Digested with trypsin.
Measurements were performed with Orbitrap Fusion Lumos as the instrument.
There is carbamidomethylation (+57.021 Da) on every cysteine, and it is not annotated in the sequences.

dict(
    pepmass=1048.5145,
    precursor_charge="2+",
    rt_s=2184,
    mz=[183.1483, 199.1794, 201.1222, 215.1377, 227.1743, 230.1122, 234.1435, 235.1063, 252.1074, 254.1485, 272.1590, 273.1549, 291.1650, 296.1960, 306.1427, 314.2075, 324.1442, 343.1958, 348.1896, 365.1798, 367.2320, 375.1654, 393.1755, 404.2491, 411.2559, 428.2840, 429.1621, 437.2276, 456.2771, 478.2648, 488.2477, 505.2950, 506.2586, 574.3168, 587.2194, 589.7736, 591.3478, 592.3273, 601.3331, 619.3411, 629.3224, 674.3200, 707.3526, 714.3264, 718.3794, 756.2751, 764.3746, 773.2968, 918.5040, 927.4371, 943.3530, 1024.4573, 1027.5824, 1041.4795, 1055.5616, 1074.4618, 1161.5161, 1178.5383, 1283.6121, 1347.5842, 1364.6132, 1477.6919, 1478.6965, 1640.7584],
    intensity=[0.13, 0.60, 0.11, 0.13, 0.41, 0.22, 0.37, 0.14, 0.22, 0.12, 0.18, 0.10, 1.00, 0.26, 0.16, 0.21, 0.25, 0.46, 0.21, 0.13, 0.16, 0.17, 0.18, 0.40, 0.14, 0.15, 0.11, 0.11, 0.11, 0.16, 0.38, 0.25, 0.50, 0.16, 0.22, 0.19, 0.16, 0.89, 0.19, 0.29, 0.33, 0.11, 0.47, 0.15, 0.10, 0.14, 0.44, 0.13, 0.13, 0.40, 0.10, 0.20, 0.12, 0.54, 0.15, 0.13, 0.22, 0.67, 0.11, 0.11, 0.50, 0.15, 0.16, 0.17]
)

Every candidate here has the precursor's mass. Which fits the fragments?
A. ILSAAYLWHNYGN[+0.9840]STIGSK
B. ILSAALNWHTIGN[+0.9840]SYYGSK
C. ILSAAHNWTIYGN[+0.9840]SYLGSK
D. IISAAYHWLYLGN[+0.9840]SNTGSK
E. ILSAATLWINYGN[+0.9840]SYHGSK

ILSAAYLWHNYGN[+0.9840]STIGSK, listed as A. In terms of matched b and y ions, the counts are 20 for A, 6 for B, 7 for C, 11 for D and 6 for E.

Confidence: 99%
Fragment annotation: 199.1794 = a2 | 201.1222 = int. LS | 215.1377 = int. TI | 227.1743 = b2 | 230.1122 = int. SAA | 234.1435 = y2 | 235.1063 = int. AY | 252.1074 = int. HN | 254.1485 = int. LSA-H2O | 272.1590 = int. LSA | 273.1549 = y3-H2O | 291.1650 = y3 | 296.1960 = b3-H2O | 306.1427 = int. AAY | 314.2075 = b3 | 324.1442 = int. WH | 343.1958 = int. LSAA | 348.1896 = int. AYL | 367.2320 = b4-H2O | 393.1755 = int. SAAY | 404.2491 = y4 | 428.2840 = a5 | 437.2276 = int. LWH | 456.2771 = b5 | 505.2950 = y5 | 574.3168 = y6-H2O | 589.7736 = y11²⁺ | 591.3478 = a6 | 592.3273 = y6 | 601.3331 = b6-H2O | 619.3411 = b6 | 707.3526 = y7 | 764.3746 = y8 | 918.5040 = b8 | 927.4371 = y9 | 1024.4573 = y10-NH3 | 1041.4795 = y10 | 1055.5616 = b9 | 1161.5161 = y11-NH3 | 1178.5383 = y11 | 1347.5842 = y12-NH3 | 1364.6132 = y12 | 1477.6919 = y13 | 1478.6965 = y13 M+1 | 1640.7584 = y14